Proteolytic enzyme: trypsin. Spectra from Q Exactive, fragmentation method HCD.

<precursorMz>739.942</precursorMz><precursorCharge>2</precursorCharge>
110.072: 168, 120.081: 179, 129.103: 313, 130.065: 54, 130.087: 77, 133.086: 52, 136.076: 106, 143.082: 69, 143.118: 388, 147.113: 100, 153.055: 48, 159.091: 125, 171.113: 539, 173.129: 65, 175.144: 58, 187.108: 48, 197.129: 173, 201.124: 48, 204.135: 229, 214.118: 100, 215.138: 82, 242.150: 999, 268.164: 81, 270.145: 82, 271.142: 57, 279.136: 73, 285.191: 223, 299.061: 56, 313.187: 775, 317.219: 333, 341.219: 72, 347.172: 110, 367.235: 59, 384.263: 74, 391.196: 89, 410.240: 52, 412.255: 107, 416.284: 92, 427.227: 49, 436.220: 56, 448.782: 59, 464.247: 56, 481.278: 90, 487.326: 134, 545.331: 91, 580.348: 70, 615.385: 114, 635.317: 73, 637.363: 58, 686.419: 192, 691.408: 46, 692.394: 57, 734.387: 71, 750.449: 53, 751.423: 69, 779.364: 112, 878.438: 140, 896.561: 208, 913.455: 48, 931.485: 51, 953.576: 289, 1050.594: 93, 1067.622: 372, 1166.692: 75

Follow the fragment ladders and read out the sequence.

Precursor m/z = 739.942, charge = 2+, neutral mass = 1477.869 Da.

y ions in order from the C-terminus, measured from water plus a proton (19.018):
y1 147.113: +128.095 = K
y2 204.135: +57.022 = G
y3 317.219: +113.084 = L/I
y4 416.284: +99.065 = V
y5 487.326: +71.042 = A
y6 615.385: +128.059 = Q
y7 686.419: +71.034 = A
y9 896.561: +210.142 = tentatively L/I + P, order unknown
y10 953.576: +57.015 = G
y11 1067.622: +114.046 = N
y12 1166.692: +99.070 = V
From: last y ion; to: whole peptide (MH+); difference: 312.18 = possibly R + R

From the N-terminus, the b series, with one proton (1.007) as its origin:
b2 171.113: +170.106 = tentatively A + V, or G + L/I, order unknown
b3 242.150: +71.037 = A
b4 313.187: +71.037 = A
b5 412.255: +99.068 = V

That gives <gap 170.106>AAVNG<gap 210.142>AQAVLGK; these steps do not settle the rest. L = Leu or Ile.

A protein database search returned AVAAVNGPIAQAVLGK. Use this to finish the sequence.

170.106: AV, 170.106 by calculation
210.142: PI, 210.137 by calculation
Its calculated mass is 1477.862 Da, and the precursor gives 1477.869.

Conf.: very strong
Marked peaks:
ion	m/z
y1-H2O	129.103
y1-NH3	130.087
AA internal	143.082
a2	143.118
y1	147.113
b2	171.113
y2-NH3	187.108
y2	204.135
VN internal	214.118
b3	242.150
GPI internal	268.164
VNG internal	271.142
a4	285.191
b4	313.187
y3	317.219
VAAV internal	341.219
a5	384.263
PIAQ internal	410.240
b5	412.255
y4	416.284
y9++	448.782
PIAQA internal	481.278
y5	487.326
PIAQAV internal	580.348
y6	615.385
y7	686.419
y9	896.561
y10	953.576
y11-NH3	1050.594
y11	1067.622
y12	1166.692